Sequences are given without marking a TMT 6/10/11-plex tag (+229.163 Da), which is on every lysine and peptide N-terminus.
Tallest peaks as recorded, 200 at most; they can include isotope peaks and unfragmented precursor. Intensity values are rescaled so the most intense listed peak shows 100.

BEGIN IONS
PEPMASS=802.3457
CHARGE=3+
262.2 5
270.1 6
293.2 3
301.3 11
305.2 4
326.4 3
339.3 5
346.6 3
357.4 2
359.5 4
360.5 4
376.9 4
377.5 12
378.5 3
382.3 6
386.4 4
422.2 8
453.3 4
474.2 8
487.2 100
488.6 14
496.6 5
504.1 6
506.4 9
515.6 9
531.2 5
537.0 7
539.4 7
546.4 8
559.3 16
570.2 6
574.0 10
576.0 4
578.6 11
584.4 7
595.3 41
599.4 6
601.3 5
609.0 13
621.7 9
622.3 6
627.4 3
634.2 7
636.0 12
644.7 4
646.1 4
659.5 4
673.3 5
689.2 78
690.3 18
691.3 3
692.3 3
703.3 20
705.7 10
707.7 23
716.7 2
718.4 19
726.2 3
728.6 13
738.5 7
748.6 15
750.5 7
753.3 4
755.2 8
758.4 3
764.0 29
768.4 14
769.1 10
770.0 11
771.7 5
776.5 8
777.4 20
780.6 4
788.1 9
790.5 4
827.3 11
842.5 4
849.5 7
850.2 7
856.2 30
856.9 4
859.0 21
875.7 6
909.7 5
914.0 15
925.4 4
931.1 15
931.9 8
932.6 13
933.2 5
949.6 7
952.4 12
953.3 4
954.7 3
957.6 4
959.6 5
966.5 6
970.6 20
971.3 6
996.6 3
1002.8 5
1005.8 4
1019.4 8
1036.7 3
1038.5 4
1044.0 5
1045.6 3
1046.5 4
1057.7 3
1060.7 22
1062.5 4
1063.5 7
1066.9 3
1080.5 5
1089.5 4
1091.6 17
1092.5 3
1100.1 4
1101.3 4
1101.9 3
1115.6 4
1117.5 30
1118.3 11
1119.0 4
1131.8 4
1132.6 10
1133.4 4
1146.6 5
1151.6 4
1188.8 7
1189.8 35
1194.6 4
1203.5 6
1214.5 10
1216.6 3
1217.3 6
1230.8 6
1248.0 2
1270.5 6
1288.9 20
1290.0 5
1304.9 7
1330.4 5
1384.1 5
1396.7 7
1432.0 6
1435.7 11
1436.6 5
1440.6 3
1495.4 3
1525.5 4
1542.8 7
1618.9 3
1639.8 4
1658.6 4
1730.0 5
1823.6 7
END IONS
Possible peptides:
#1 DAAPPSYEEVM(+15.99)NS(+79.97)PSQDSR: 98%
Formula: C93[13C]4H151N25[15N]O41PS; Theoretical neutral mass: 2404.0093 Da; Error: +2.5 ppm; Share of listed intensity explained: 40%; Backbone bonds with an ion: 10 of 18; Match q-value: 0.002; Protein's organism: Drosophila melanogaster; Precursor neutral mass: 2404.015 Da; Stretches of unproven order: D1-A3, P5-S6, Y7-E8, P14-D17, S18-R19
Fragment annotation: 487.2 b3 | 689.2 y6 or y12-H3PO4++ | 595.3 b9++ | 1189.8 b9 | 1117.5 y9 | 856.2 y7 | 1060.7 b8 | 859.0 b13++ | 970.6 y8 | 1288.9 b10 | 718.4 b11++ | 559.3 y9++ | 768.4 b6 | 609.0 y10++ | 636.0 b10-H2O++ | 952.4 y8-H2O | 1118.3 y9 isotope | 1435.7 b11 | 770.0 p-H3PO4+++ | 1019.4 y9-H3PO4 | 750.5 b6-H2O | 584.4 b4 | 262.2 y2 | 1290.0 b10 isotope | 1436.6 b11 isotope | 953.3 y8-H2O isotope | 1216.6 y10 | 758.4 y7-H3PO4

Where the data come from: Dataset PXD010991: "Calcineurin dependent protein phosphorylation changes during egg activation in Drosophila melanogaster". Source organism: Drosophila melanogaster. Conditions of this sample: material: mature oocytes and activated unfertilized eggs (mixed in TMT set); extract: global proteome (high-pH reversed-phase fractions combined); mixed conditions: control and calcineurin-perturbed germline, oocyte and activated egg. The protease used was trypsin. MS instrument: Orbitrap Fusion. MS2 resolution: low (0.5 m/z tolerance).